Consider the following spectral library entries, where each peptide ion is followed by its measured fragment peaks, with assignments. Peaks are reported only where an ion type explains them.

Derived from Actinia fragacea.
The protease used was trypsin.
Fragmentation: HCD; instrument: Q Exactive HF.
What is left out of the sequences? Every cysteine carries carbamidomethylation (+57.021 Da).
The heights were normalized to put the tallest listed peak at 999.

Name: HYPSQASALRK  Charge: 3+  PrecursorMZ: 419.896
101.07 330 Imm-Q
110.07 708 Imm-H
129.10 328 y1-H2O
130.09 135 y1-NH3
131.08 82 int. AS-CO
136.08 108 Imm-Y
147.11 194 y1
157.10 90 int. PS-CO
157.13 198 int. AL-CO
159.08 69 int. AS
185.09 82 int. PS
185.13 64 int. AL
244.17 81 y4 2+
273.14 487 a2
287.69 143 y5 2+
298.13 141 b5-H2O 2+
301.13 999 b2
313.15 70 int. PSQ
378.72 76 y7-NH3 2+
416.30 203 y3
428.26 65 int. SALR
467.20 373 b4-H2O
470.76 75 y9-NH3 2+
479.28 107 y9 2+
485.21 236 b4
487.34 471 y4
574.37 954 y5
595.26 64 b5-H2O
613.27 313 b5
627.39 67 y6-H2O
645.40 652 y6
684.31 97 b6
756.44 127 y7-NH3
773.46 77 y7
843.47 57 y8-NH3
860.49 107 y8
Est. probability: 0.99

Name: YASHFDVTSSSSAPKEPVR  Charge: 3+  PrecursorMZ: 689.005
110.07 276 Imm-H
120.08 280 Imm-F
136.08 495 Imm-Y
175.12 287 y1
197.10 82 int. SH-CO
201.12 76 int. VT
207.11 109 a2
225.10 165 int. SH
226.16 98 int. PK
235.11 115 b2
363.22 459 y6 2+
371.24 262 y3
398.74 108 y7 2+
431.20 93 a4
459.20 68 b4
485.77 69 y9 2+
500.28 154 y4
581.96 246 y16 3+
610.97 150 y17 3+
623.33 110 y12 2+
628.38 126 y5
634.65 80 y18 3+
683.00 77 parent-H2O 3+
721.29 97 b6
725.43 999 y6
730.37 184 y14 2+
796.47 148 y7
803.91 313 y15 2+
820.36 138 b7
883.50 170 y8
903.40 76 b8-H2O
921.42 68 b8
970.54 109 y9
990.43 68 b9-H2O
1057.57 117 y10
1144.60 115 y11
1245.64 87 y12
Est. probability: 0.99

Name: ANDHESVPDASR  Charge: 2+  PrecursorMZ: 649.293
110.07 521 Imm-H
175.12 330 y1
186.09 76 b2
213.09 70 int. PD
225.10 88 int. DH-CO
249.10 64 int. HE-H2O
253.09 156 int. DH
267.11 136 int. HE
333.19 754 y3
382.13 99 int. DHE
410.18 255 a4
438.17 288 b4
499.24 397 y9 2+
528.24 95 y5-NH3
539.22 123 a5
545.27 999 y5
556.75 183 y10 2+
567.22 334 b5
613.77 114 y11 2+
636.23 94 b6-H2O
640.29 154 parent-H2O 2+
640.78 198 parent-NH3 2+
644.34 229 y6
654.25 146 b6
731.37 967 y7
735.31 215 b7-H2O
753.32 229 b7
842.39 115 y8-H2O
860.41 816 y8
965.39 70 b9
Est. probability: 0.99

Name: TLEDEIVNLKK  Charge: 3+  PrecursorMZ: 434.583
102.06 150 Imm-E
129.10 348 y1-H2O
130.09 90 y1-NH3
147.11 196 y1
187.14 999 a2
197.13 90 b2-H2O
200.14 42 int. NL-CO
214.12 79 int. VN
215.14 264 b2
217.08 78 int. ED-CO
227.07 110 int. ED-H2O
228.13 46 int. NL
242.19 67 int. LK
243.13 61 int. LE
245.08 148 int. ED
275.21 126 y2
327.20 71 int. IVN
356.11 92 int. EDE-H2O
358.16 48 int. LED
374.12 85 int. EDE
388.29 57 y3
413.26 44 y7-H2O 2+
441.20 77 b4-H2O
459.21 32 b4
485.31 62 y4-NH3
487.20 38 int. LEDE
502.33 249 y4
535.30 75 y9-H2O 2+
570.24 39 b5-H2O
584.38 62 y5-NH3
601.40 331 y5
714.49 112 y6
843.53 73 y7
958.56 89 y8
Est. probability: 0.99